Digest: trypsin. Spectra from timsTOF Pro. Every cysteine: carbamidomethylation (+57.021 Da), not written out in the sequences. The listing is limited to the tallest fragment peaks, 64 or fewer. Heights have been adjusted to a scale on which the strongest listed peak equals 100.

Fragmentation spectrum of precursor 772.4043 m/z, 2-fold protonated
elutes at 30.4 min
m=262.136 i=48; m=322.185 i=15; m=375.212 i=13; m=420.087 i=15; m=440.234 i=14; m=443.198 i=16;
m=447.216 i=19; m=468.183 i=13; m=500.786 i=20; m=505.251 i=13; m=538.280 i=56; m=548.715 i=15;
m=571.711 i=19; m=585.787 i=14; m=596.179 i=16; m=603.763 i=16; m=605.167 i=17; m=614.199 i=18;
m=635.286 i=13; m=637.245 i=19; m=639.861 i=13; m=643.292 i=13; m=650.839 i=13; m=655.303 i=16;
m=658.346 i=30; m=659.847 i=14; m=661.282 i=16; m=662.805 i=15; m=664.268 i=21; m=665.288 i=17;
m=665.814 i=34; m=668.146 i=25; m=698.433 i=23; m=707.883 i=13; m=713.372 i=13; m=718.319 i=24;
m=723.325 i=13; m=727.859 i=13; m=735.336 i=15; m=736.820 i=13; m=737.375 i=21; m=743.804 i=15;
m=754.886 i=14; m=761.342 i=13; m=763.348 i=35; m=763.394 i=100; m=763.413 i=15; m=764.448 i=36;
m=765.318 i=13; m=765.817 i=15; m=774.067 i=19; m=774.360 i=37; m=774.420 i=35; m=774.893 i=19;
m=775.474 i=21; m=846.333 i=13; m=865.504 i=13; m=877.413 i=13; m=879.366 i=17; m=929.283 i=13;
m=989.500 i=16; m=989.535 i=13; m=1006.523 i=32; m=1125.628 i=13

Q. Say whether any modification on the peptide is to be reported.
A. No reportable modification.

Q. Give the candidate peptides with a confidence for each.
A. EVSNNHVLIYLDK
P(correct): 0.98
Not ruled out: none found

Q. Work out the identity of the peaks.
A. 262.136 = y2+; 447.216 = b8++; 500.786 = y8++; 538.280 = y4+; 658.346 = y11++; 664.268 = b6-NH3+; 707.883 = y12++; 763.394 = p-H2O++; 764.448 = y6+; 989.500 = b9-NH3+; 1006.523 = b9+